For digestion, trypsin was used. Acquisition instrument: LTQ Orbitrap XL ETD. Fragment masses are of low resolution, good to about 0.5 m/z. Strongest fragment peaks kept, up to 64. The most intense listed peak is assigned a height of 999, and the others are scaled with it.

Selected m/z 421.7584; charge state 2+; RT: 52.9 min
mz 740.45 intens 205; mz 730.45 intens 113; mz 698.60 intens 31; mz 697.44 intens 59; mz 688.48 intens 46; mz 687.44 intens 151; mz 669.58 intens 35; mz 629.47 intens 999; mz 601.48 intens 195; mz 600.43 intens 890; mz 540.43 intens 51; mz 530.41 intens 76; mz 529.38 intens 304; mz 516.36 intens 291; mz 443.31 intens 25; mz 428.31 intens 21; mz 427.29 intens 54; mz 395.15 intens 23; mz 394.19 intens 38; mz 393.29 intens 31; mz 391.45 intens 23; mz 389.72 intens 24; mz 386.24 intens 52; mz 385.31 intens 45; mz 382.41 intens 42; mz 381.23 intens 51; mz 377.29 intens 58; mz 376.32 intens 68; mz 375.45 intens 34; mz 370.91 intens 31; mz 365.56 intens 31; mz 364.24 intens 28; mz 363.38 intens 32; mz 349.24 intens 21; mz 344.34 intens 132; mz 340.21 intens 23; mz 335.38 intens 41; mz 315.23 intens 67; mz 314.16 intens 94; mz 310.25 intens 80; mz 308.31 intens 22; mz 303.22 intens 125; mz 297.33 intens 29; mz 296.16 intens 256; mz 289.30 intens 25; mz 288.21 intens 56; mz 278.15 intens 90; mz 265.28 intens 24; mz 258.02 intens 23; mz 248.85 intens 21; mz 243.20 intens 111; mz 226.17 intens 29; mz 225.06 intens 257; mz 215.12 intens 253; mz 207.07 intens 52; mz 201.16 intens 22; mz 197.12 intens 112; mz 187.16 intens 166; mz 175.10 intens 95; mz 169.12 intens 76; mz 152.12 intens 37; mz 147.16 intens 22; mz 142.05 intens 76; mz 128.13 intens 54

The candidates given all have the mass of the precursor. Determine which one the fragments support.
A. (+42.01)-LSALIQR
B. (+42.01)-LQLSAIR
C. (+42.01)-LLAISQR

A, peptide (+42.01)-LSALIQR. Matching the b and y ions to the spectrum gives 11 for A, 4 for B and 7 for C.

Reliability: very likely
Marked peaks: 128.13 -> a(1); 175.10 -> y(1); 215.12 -> a(2); 225.06 -> b(2)-H2O; 243.20 -> b(2); 296.16 -> b(3)-H2O; 303.22 -> y(2); 314.16 -> b(3); 344.34 -> y(6)²⁺; 427.29 -> b(4); 428.31 -> b(4) M+1; 529.38 -> y(4); 530.41 -> y(4) M+1; 540.43 -> b(5); 600.43 -> y(5); 601.48 -> y(5) M+1; 687.44 -> y(6); 688.48 -> y(6) M+1